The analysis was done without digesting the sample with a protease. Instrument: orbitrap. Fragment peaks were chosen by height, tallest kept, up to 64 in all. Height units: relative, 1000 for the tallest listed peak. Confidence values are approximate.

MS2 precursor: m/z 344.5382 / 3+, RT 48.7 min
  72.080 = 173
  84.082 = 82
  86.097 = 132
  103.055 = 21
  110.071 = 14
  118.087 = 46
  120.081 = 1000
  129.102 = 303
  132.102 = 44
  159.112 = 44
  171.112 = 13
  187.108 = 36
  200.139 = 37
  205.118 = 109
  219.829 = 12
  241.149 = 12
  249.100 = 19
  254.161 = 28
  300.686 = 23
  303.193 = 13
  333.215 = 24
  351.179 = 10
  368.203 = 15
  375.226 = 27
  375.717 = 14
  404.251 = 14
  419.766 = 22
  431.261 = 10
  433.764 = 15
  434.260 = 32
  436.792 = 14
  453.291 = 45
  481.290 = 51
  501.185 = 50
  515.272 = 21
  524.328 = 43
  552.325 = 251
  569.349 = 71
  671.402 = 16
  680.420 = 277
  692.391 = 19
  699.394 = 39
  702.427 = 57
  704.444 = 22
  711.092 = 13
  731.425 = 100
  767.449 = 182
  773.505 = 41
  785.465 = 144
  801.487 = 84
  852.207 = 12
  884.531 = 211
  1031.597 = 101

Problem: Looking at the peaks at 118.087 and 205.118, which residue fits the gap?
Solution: Gap of 87.031 observed, consistent with residue mass 87.032 for serine (S).

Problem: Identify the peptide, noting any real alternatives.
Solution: FPRNLAKSV - 0.99

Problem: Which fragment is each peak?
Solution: immonium F at 120.081, int PRNLAK at 680.420, int PRNLA at 552.325, y8+ at 884.531, immonium V at 72.080, immonium L/I at 86.097, y2+ at 205.118, precursor+ at 1031.597, immonium K-NH3 at 84.082, int PRNL at 481.290, y1+ at 118.087, b6+ at 699.394, int AK at 200.139, y2-H2O+ at 187.108, y8-NH3++ at 434.260, int PR at 254.161, y3+ at 333.215, b4+ at 515.272, a6+ at 671.402, int PRN at 368.203, y8-H2O++ at 433.764, y4+ at 404.251